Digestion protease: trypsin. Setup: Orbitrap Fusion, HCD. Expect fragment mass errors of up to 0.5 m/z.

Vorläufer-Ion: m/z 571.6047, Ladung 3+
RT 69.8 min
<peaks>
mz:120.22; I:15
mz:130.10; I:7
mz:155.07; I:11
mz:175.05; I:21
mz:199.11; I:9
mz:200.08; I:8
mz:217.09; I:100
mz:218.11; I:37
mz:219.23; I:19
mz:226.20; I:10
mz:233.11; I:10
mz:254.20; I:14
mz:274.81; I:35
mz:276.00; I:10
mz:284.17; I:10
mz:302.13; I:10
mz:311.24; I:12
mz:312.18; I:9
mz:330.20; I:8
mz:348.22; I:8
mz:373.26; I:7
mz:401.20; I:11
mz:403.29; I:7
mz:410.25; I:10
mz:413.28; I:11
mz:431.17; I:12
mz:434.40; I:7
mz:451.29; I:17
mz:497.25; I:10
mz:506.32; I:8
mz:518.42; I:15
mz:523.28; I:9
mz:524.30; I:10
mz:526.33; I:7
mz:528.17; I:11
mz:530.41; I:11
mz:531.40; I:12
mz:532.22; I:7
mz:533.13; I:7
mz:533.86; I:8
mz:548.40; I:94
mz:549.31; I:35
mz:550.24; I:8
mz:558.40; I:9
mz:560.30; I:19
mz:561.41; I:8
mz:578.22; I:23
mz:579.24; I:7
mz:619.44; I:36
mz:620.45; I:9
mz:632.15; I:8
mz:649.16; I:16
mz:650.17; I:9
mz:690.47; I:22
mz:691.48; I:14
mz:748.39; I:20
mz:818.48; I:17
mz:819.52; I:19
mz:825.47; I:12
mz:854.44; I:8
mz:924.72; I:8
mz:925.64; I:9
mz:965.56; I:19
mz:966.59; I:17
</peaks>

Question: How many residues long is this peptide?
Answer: Length: 16 residues.

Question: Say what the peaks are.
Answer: [(175.05, "y1+"), (451.29, "y3+"), (226.20, "y3++"), (548.40, "y4+"), (274.81, "y4++"), (619.44, "y5+"), (690.47, "y6+"), (818.48, "y8+"), (965.56, "y9+"), (302.13, "b3+"), (431.17, "b4+"), (578.22, "b5+"), (649.16, "b6+"), (748.39, "b7+"), (284.17, "b3-H2O+"), (120.22, "Imm-F"), (549.31, "y4+ isotope"), (579.24, "b5+ isotope"), (620.45, "y5+ isotope"), (650.17, "b6+ isotope")]

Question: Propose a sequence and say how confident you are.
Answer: (ac)-GDSEM(ox)AVFGAAAPYLR [confident]

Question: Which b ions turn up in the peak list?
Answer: b3, b4, b5, b6 and b7.

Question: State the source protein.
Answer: Myosin-7 (MYH7, P12883), residues 2 to 17.